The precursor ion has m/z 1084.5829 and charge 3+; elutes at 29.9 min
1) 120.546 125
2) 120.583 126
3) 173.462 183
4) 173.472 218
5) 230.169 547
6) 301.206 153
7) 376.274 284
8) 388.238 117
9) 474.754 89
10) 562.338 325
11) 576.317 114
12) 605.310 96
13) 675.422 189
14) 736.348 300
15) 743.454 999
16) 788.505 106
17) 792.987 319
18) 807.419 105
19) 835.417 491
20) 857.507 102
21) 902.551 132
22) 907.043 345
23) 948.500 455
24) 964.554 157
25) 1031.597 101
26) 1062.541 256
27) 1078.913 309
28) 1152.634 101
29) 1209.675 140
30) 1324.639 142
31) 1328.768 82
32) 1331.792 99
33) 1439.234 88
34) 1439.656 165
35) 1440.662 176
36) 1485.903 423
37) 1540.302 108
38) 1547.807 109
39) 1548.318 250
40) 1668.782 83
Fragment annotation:
* 743.454 = y9++
* 230.169 = whole tag
* 835.417 = b6
* 948.500 = b7
* 1485.903 = y9
* 907.043 = y12++
* 562.338 = y3
* 792.987 = y10++
* 1078.913 = precursor-NH3+++
* 736.348 = b5
* 376.274 = y1
* 1062.541 = b8
* 675.422 = y4
* 1440.662 = b11 isotope
* 1439.656 = b11
* 964.554 = y13++
* 301.206 = b1
* 1324.639 = b10
* 902.551 = y6
* 388.238 = b2
* 576.317 = b4
* 788.505 = y5
* 807.419 = a6
* 857.507 = y11++
* 1031.597 = y7
* 1152.634 = y16++
Call: [+229.1629]-ASSTC[+57.0215]VLNFDDVEVPK[+229.1629]ENLLGEK[+229.1629] 0.99
Chemical formula: C134[13C]12H238N31[15N]3O46S; Precursor error: -2.9 ppm; Bonds covered: 18 of 22; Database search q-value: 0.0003; Measured neutral mass: 3250.727 Da

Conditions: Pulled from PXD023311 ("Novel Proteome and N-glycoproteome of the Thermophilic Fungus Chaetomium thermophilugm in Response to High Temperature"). The sample derives from Thermochaetoides thermophila. Sample details: strain: CGMCC 3.17990; material: mycelium; medium: CCM medium; time: 3 days growth; temperature: 30, 50 and 55 °C mixed in one TMT set; fraction: 17. Enzymatic digestion was performed using trypsin. Spectra from Q Exactive Plus, fragmentation method HCD.